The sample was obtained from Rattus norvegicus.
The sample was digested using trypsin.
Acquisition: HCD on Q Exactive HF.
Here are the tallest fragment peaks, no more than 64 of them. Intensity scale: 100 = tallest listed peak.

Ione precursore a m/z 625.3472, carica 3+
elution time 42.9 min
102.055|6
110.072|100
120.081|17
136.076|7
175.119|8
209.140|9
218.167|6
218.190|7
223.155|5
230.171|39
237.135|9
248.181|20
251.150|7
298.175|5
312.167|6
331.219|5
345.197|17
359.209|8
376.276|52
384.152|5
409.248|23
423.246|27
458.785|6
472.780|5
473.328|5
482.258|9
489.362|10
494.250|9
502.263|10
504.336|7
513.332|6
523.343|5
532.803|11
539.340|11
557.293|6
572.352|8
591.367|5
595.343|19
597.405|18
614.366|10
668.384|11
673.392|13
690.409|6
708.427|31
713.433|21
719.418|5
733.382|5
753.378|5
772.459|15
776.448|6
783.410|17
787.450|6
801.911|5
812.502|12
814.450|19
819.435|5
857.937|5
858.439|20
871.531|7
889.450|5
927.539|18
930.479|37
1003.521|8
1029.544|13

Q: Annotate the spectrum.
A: 376.276 (y(1) +K(+229.16)) | 539.340 (y(2) +Y) | 668.384 (y(3) +E) | 783.410 (y(4) +D) | 930.479 (y(5) +F) | 1029.544 (y(6) +V) | 345.197 (b(1) +(+229.16)-N(+0.98)) | 482.258 (b(2) +H) | 595.343 (b(3) +L) | 298.175 (b(3)^2+) | 708.427 (b(4) +L) | 423.246 (b(5)^2+ +H) | 472.780 (b(6)^2+ +V) | 690.409 (b(4)-H2O) | 209.140 (HV-CO internal) | 223.155 (HL-CO internal) | 237.135 (HV internal) | 251.150 (HL internal) | 102.055 (Imm-E) | 110.072 (Imm-H) | 120.081 (Imm-F) | 136.076 (Imm-Y) | 230.171 (whole tag)

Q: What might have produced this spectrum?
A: (+229.16)-N(+0.98)HLLHVFDEYK(+229.16)
Confidence: 0.99

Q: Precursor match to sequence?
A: We calculate m/z 625.3453, so the error is +3.1 ppm.

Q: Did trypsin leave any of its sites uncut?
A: There are none.